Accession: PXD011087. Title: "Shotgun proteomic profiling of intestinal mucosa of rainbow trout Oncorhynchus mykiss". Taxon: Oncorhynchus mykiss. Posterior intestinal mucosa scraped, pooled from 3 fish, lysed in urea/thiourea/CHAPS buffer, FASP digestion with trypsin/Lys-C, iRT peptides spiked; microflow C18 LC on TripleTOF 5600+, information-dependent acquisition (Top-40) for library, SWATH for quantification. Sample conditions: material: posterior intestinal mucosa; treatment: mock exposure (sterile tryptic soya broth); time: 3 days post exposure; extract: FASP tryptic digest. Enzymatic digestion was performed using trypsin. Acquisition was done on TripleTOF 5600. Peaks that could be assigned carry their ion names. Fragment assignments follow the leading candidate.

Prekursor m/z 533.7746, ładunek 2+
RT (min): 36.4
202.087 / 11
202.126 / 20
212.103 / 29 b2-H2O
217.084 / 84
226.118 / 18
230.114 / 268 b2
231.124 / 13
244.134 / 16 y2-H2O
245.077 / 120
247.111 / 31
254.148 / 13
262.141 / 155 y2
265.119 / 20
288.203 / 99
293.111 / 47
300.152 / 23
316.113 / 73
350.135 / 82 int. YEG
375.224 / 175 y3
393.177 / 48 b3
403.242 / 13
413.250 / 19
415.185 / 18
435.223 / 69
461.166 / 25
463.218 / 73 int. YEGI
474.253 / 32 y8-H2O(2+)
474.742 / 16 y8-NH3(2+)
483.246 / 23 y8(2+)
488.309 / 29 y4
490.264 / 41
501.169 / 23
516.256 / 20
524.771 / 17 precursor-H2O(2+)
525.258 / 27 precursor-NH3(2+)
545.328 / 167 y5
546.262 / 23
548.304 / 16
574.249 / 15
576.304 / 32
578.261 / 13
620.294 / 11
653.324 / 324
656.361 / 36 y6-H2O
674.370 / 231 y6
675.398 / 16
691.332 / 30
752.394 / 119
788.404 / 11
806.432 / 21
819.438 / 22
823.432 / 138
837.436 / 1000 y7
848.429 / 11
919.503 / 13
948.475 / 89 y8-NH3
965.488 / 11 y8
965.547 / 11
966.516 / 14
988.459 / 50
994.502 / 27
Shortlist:
1. TQYEGIIDK 99%
Formula: C47H75N11O17; Mass error: +0.4 ppm; Explained intensity: 59%; Cleavages seen: 7 of 8; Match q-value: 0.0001; Order not shown by the fragments: D8-K9